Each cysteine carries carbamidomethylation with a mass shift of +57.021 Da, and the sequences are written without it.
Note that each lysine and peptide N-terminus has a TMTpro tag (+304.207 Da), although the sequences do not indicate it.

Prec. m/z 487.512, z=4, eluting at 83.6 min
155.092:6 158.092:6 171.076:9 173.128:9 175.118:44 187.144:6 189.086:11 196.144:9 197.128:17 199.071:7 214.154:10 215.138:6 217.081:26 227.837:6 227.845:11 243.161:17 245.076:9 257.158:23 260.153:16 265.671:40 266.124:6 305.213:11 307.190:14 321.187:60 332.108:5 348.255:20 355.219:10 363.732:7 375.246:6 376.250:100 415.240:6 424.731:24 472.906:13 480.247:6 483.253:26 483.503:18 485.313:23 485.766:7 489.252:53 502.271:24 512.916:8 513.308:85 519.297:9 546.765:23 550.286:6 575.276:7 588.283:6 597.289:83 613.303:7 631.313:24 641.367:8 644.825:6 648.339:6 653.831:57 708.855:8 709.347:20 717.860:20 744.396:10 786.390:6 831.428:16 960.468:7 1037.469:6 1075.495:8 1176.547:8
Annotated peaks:
| m/z | ion |
|---|---|
| 158.092 | y1-NH3 |
| 171.076 | internal ST-H2O |
| 175.118 | y1 |
| 187.144 | internal IT-CO |
| 189.086 | internal ST |
| 197.128 | internal IT-H2O |
| 199.071 | internal TD-H2O |
| 215.138 | internal IT |
| 217.081 | internal TD |
| 245.076 | internal DE |
| 257.158 | b2(2+) |
| 260.153 | y4(2+) |
| 266.124 | internal HQ |
| 305.213 | tag ion |
| 321.187 | b3(2+) |
| 332.108 | internal DES |
| 348.255 | a1 |
| 376.250 | b1 |
| 415.240 | y3-NH3 |
| 424.731 | y7(2+) |
| 480.247 | y8-H2O(2+) |
| 483.253 | precursor-NH3(4+) |
| 483.503 | precursor-NH3(4+) 13C |
| 485.313 | a2 |
| 485.766 | b6(2+) |
| 489.252 | y8(2+) |
| 502.271 | y4-NH3 |
| 513.308 | b2 |
| 519.297 | y4 |
| 546.765 | y9(2+) |
| 550.286 | b7(2+) |
| 588.283 | y10-H2O(2+) |
| 597.289 | y10(2+) |
| 631.313 | y5-NH3 |
| 641.367 | b3 |
| 644.825 | y11-H2O(2+) |
| 648.339 | y5 |
| 653.831 | y11(2+) |
| 708.855 | y12-H2O(2+) |
| 709.347 | y12-NH3(2+) |
| 717.860 | y12(2+) |
| 744.396 | y6-NH3 |
| 786.390 | y13(2+) |
| 831.428 | y7-NH3 |
| 960.468 | y8-NH3 |
| 1075.495 | y9-NH3 |
| 1176.547 | y10-NH3 |
Sequence: AHQITDESLESTRR (secure)
Modified residues: only the fixed ones; Calculated monoisotopic mass: 1946.0142 Da; Bonds covered: 10 of 13; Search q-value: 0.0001; Organism: Homo sapiens

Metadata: The sample was obtained from Homo sapiens. Experimental condition: method: TMTpro 18-plex, Orbitrap HCD MS2. The proteins underwent trypsin digestion. MS2 fragmentation method: HCD.